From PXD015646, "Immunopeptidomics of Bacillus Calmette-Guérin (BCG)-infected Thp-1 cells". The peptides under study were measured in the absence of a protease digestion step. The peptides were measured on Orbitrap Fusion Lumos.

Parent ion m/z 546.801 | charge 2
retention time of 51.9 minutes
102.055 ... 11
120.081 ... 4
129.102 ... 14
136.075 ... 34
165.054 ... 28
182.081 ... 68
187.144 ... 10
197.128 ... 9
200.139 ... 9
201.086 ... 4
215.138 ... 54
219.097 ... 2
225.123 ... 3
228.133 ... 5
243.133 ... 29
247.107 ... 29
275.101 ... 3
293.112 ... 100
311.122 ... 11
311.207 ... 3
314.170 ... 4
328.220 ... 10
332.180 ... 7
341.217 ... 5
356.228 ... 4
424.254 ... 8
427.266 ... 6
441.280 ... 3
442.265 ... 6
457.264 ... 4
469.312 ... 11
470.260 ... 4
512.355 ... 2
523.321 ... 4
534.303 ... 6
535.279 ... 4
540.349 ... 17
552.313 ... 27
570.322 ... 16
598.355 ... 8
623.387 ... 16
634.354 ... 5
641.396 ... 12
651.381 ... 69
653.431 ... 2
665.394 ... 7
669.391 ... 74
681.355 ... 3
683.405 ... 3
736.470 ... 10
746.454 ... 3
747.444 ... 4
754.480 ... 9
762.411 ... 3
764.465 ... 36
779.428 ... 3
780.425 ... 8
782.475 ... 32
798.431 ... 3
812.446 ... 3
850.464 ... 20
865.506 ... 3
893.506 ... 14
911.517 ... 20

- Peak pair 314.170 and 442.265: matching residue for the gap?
  With a residue mass of 128.095, lysine (K) matches the gap of 128.095.

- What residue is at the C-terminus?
  Tyrosine, written Y.

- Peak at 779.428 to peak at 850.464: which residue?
  Here the gap is 71.036, a match for alanine (A) with its residue mass of 71.037.

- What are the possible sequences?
  1) ELAKQVIEY - 99%

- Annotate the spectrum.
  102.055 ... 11 [a1]
120.081 ... 4 [?]
129.102 ... 14 [?]
136.075 ... 34 [imm. Y]
165.054 ... 28 [?]
182.081 ... 68 [y1]
187.144 ... 10 [?]
197.128 ... 9 [?]
200.139 ... 9 [int(AK)]
201.086 ... 4 [?]
215.138 ... 54 [a2]
219.097 ... 2 [?]
225.123 ... 3 [b2-H2O]
228.133 ... 5 [int(QV)]
243.133 ... 29 [b2]
247.107 ... 29 [?]
275.101 ... 3 [?]
293.112 ... 100 [y2-H2O]
311.122 ... 11 [y2]
311.207 ... 3 [?]
314.170 ... 4 [b3]
328.220 ... 10 [?]
332.180 ... 7 [?]
341.217 ... 5 [int(QVI)]
356.228 ... 4 [int(KQV)]
424.254 ... 8 [b4-H2O]
427.266 ... 6 [int(AKQV)]
441.280 ... 3 [int(LAKQ)]
442.265 ... 6 [b4]
457.264 ... 4 [?]
469.312 ... 11 [int(KQVI)]
470.260 ... 4 [int(QVIE)]
512.355 ... 2 [?]
523.321 ... 4 [?]
534.303 ... 6 [?]
535.279 ... 4 [?]
540.349 ... 17 [?]
552.313 ... 27 [b5-H2O]
570.322 ... 16 [b5]
598.355 ... 8 [?]
623.387 ... 16 [?]
634.354 ... 5 [?]
641.396 ... 12 [a6]
651.381 ... 69 [b6-H2O]
653.431 ... 2 [?]
665.394 ... 7 [?]
669.391 ... 74 [b6]
681.355 ... 3 [?]
683.405 ... 3 [?]
736.470 ... 10 [?]
746.454 ... 3 [?]
747.444 ... 4 [?]
754.480 ... 9 [a7]
762.411 ... 3 [?]
764.465 ... 36 [b7-H2O]
779.428 ... 3 [y6]
780.425 ... 8 [?]
782.475 ... 32 [b7]
798.431 ... 3 [?]
812.446 ... 3 [?]
850.464 ... 20 [y7]
865.506 ... 3 [?]
893.506 ... 14 [b8-H2O]
911.517 ... 20 [b8]

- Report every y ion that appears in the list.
  y1, y2, y6 and y7.